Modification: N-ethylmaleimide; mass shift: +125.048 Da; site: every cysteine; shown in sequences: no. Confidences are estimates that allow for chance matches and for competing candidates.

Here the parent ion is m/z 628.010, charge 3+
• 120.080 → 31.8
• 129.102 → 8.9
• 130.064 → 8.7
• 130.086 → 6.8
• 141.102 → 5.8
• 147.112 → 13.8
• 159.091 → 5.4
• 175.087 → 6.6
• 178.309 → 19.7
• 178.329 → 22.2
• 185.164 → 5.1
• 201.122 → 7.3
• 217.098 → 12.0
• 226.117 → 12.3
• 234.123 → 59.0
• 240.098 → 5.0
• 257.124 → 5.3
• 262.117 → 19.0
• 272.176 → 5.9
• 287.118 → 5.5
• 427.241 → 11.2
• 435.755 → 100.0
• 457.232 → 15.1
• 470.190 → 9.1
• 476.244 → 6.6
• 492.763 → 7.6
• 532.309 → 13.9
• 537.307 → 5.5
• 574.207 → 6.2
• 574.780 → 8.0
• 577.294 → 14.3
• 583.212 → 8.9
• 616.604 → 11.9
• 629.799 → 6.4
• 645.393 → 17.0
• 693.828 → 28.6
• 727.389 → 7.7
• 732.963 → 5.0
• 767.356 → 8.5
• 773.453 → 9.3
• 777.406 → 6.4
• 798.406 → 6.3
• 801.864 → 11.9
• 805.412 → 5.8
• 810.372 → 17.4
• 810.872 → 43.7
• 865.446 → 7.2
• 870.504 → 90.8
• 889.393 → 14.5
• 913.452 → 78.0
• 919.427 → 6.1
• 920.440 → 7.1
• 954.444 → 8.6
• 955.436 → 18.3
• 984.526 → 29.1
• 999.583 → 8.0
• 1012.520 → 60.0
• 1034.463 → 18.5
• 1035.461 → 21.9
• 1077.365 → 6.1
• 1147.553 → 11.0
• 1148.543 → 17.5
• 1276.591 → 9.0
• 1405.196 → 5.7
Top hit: VIRGWDEGVPQLSLGQK
Probability correct: 90%
Mods: none
Elemental formula: C84H136N24O25
Theoretical neutral mass: 1881.0108 Da
Share of listed intensity explained: 46%
Observed mass: 1881.008 Da
Assigned peaks: 129.102: y1-H2O, 130.086: y1-NH3, 147.112: y1, 159.091: immonium W, 185.164: a2, 201.122: internal LS, 226.117: internal PQ, 427.241: y8-NH3(2+), 435.755: y8(2+), 457.232: b8(2+), 532.309: y5, 645.393: y6, 727.389: b6, 773.453: y7, 870.504: y8, 913.452: b8, 984.526: a9, 1012.520: b9

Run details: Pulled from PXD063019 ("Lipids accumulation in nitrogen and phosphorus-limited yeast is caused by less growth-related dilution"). Species listed for the study: Yarrowia lipolytica and Rhodotorula toruloides. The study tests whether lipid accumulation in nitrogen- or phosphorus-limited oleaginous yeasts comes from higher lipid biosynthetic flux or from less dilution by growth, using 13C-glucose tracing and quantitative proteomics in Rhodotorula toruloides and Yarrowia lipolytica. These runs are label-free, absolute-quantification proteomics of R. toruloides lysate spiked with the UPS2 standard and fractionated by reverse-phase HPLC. The sample: strain: IFO0880; material: cells; method: label-free data-dependent acquisition, Orbitrap Fusion Lumos. The sample was digested using trypsin. The technique used to fragment the peptides was HCD.